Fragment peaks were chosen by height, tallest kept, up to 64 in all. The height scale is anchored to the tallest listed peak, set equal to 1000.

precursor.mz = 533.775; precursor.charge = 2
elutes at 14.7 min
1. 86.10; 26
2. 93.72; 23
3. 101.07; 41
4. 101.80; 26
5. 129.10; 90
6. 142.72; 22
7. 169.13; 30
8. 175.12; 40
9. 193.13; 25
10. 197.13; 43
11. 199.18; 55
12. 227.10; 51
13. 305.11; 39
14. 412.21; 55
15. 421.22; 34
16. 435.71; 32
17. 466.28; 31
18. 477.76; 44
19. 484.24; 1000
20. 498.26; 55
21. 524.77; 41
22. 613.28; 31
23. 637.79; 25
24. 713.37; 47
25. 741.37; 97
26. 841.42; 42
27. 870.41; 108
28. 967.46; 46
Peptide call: VPEKDHWR
Confidence: confident, 99%
Molecular formula: C48H71N15O13 | Share of listed intensity explained: 67% | Cleavages seen: 6 of 7 | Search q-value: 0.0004 | Protein match: Succinate dehydrogenase [ubiquinone] flavoprotein subunit, mitochondrial (PSYICH_LOCUS6849, A0A9P0CTY8) | Taxon: Psylliodes chrysocephalus | Order not shown by the fragments: H6-W7
Annotation: 169.13 is a2, 175.12 is y1, 197.13 is b2, 227.10 is internal PE, 435.71 is y6++, 484.24 is y7++, 498.26 is y3, 524.77 is p-H2O++, 613.28 is y4, 741.37 is y5, 967.46 is y7

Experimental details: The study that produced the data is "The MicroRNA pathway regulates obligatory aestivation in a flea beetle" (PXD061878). Source organism: Psylliodes chrysocephalus. Conditions of this sample: material: whole body, adult females (pool of 4). Protein cleavage by trypsin. Mass spectrometer: Q Exactive. Fragmentation method: HCD.